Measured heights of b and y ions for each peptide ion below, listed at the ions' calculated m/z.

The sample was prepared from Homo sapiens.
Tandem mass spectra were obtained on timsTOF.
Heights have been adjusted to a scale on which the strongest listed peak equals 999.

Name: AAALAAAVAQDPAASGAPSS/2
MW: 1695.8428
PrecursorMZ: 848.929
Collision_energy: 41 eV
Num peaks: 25
290.135 999 y(3)
327.203 745 b(4)
361.172 379 y(4)
398.240 301 b(5)
418.193 393 y(5)
469.277 230 b(6)
505.225 75 y(6)
540.314 396 b(7)
576.262 44 y(7)
639.382 518 b(8)
710.420 311 b(9)
744.352 481 y(9)
838.478 261 b(10)
859.379 78 y(10)
953.505 227 b(11)
1050.558 68 b(12)
1058.475 139 y(12)
1121.595 81 b(13)
1157.543 240 y(13)
1192.632 183 b(14)
1228.580 352 y(14)
1279.664 125 b(15)
1299.618 85 y(15)
1336.686 132 b(16)
1407.723 61 b(17)

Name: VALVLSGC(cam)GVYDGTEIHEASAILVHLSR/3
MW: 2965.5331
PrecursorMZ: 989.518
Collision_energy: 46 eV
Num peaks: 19
284.197 84 b(3)
383.265 625 b(4)
496.349 318 b(5)
512.294 541 y(4)
583.381 205 b(6)
666.873 961 y(12)^2
723.415 999 y(13)^2
800.433 654 b(8)
837.531 364 y(7)
857.455 476 b(9)
866.971 672 y(16)^2
924.484 345 y(17)^2
995.600 523 y(9)
1066.637 691 y(10)
1084.061 719 y(20)^2
1192.587 672 y(22)^2
1236.103 327 y(23)^2
1292.645 430 y(24)^2
1342.179 635 y(25)^2

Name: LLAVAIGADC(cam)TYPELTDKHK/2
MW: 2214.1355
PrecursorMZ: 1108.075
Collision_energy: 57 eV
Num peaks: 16
298.213 855 b(3)
397.281 378 b(4)
412.267 234 y(3)
468.318 873 b(5)
527.294 756 y(4)
581.402 630 b(6)
628.341 882 y(5)
709.461 351 b(8)
741.425 999 y(6)
824.488 387 b(9)
967.521 567 y(8)
984.518 585 b(10)
1130.584 225 y(9)
1231.632 270 y(10)
1506.689 216 y(12)
1634.748 558 y(14)